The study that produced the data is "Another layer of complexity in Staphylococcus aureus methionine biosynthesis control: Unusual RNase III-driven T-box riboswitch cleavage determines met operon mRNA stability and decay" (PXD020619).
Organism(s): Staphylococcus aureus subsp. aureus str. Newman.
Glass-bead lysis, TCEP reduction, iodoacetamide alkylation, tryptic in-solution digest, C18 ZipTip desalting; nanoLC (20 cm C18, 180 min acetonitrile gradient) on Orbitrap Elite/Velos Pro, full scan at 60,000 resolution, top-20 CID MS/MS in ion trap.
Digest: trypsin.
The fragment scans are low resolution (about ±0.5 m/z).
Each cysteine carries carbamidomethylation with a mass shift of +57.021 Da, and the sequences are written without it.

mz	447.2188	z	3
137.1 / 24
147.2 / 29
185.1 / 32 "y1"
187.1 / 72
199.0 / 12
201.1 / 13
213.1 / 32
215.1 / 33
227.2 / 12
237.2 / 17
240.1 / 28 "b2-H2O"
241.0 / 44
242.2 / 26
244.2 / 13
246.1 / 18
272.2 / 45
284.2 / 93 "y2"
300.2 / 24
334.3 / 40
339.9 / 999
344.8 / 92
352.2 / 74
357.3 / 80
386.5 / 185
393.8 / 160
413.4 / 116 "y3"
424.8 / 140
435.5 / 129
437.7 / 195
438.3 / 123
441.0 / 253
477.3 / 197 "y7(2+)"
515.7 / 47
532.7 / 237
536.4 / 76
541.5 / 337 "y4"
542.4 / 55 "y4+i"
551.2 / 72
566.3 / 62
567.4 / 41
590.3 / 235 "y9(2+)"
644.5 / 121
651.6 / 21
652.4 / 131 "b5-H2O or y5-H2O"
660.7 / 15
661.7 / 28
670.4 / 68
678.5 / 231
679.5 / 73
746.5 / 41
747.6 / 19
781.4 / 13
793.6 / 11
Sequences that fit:
1. CPEFK(+8.01)EQEVR(+10.01) - 0.99
Chemical formula: C44[13C]12H88N10[15N]6O19S
Monoisotopic mass: 1338.6357 Da
Precursor error: -0.8 ppm
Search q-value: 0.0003
From protein: ATP-dependent 6-phosphofructokinase (pfkA, A6QHN3)
Location: 73-82